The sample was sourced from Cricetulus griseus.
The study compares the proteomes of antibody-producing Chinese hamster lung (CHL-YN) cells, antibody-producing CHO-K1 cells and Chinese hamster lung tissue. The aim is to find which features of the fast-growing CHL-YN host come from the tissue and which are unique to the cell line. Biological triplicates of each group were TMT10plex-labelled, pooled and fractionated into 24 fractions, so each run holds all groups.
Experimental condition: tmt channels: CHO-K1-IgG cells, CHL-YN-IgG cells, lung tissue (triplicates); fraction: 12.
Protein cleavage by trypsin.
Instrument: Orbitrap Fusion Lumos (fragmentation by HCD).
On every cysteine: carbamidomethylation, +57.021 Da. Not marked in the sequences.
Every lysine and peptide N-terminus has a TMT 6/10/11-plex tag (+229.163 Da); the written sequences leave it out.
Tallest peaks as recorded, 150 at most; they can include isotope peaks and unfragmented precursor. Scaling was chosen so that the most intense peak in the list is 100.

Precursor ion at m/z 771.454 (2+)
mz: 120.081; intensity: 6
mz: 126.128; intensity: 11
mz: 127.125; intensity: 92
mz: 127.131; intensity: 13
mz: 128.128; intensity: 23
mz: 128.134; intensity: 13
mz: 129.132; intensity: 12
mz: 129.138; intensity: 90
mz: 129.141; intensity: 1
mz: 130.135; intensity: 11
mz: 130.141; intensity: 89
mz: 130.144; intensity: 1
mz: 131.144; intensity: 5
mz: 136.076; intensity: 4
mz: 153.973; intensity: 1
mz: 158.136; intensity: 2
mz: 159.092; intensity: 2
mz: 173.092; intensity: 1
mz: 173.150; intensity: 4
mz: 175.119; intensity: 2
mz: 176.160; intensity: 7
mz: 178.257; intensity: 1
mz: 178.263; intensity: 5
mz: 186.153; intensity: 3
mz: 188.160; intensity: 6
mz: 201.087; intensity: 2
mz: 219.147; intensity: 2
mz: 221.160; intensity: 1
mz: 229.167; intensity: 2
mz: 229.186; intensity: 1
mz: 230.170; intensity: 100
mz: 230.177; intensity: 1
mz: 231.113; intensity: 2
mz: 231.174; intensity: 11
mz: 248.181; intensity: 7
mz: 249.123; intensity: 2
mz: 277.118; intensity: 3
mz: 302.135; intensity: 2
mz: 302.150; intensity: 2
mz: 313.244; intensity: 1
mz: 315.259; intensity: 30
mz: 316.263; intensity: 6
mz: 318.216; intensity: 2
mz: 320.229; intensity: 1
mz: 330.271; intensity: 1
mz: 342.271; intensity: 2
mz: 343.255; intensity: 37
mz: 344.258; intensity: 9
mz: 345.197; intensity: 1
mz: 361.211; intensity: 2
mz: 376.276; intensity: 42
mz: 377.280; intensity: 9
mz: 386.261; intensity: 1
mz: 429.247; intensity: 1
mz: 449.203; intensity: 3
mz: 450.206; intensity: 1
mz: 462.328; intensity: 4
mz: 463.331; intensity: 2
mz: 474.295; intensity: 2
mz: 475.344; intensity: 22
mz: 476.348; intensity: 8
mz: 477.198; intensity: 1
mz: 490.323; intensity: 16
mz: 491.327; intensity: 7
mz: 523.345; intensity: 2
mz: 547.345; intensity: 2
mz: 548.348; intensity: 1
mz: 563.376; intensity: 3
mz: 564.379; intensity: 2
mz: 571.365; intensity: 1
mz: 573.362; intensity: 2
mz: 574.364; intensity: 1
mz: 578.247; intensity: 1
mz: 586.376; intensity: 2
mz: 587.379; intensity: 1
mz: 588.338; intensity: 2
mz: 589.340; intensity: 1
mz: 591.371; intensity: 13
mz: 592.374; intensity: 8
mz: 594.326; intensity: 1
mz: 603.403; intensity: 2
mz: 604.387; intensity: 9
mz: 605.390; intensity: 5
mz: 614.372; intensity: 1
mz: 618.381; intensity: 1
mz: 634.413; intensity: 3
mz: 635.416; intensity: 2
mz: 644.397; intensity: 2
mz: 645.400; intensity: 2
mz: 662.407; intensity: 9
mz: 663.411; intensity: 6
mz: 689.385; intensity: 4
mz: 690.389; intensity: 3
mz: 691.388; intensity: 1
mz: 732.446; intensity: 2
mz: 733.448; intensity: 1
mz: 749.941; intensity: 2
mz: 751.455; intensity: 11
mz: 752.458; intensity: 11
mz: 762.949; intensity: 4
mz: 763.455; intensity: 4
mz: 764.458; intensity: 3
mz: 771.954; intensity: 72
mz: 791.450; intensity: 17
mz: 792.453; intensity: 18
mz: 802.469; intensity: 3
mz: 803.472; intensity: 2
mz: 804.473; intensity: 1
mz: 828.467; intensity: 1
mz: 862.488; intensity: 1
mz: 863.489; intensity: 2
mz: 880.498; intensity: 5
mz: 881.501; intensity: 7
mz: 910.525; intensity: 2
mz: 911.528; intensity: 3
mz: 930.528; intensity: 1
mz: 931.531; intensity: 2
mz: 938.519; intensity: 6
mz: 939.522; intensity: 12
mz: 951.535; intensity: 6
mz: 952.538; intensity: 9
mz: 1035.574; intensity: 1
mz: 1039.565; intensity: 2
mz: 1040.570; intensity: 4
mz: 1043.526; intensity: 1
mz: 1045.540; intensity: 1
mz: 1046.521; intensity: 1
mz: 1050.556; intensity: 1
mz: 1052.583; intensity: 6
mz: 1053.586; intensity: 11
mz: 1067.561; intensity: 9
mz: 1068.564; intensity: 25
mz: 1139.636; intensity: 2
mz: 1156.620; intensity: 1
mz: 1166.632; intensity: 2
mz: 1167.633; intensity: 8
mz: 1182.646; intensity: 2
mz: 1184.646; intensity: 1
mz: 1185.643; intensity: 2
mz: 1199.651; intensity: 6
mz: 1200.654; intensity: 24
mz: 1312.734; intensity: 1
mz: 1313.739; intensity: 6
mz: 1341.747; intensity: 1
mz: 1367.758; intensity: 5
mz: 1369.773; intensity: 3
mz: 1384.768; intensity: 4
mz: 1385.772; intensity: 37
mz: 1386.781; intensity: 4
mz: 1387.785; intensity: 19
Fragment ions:
ion	m/z
y1 +K	376.276
y2 +V	475.344
y3 +E	604.387
y4 +F	751.455
y5 +E	880.498
y6 +A	951.535
y7 +T	1052.583
y8 +F	1199.651
b1 +I	343.255
b2 +F	490.323
b3 +T	591.371
b4 +A	662.407
b5 +E	791.450
b6 +F	938.519
b7 +E	1067.561
b8 +V	1166.632
y3-H2O	586.376
y4-H2O	733.448
y5-H2O	862.488
b3-H2O	573.362
b4-H2O	644.397
a1	315.259
a2	462.328
a3	563.376
a4	634.413
a5	763.455
a6	910.525
a7	1039.565
int. TAE	302.135
int. FTAE	449.203
int. AEFE	477.198
imm F	120.081
intact tag	230.170
reporter	126.128
reporter	127.125
reporter	127.131
reporter	128.128
reporter	128.134
reporter	129.132
reporter	129.138
reporter	129.141
reporter	130.135
reporter	130.141
reporter	130.144
reporter	131.144
intact tag M+1	231.174
a1 M+1	316.263
b1 M+1	344.258
y1 M+1	377.280
int. FTAE M+1	450.206
a2 M+1	463.331
y2 M+1	476.348
b2 M+1	491.327
a3 M+1	564.379
b3-H2O M+1	574.364
y3-H2O M+1	587.379
b3 M+1	592.374
y3 M+1	605.390
a4 M+1	635.416
b4-H2O M+1	645.400
b4 M+1	663.411
a5 M+1	764.458
Ranking:
1) IFTAEFEVK (almost certain, 99%)
Modifications: only the fixed ones; Explained intensity: 67%; Bond coverage: 8 of 8; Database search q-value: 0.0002; Precursor neutral mass: 1540.893 Da; Residues the ladder does not order: none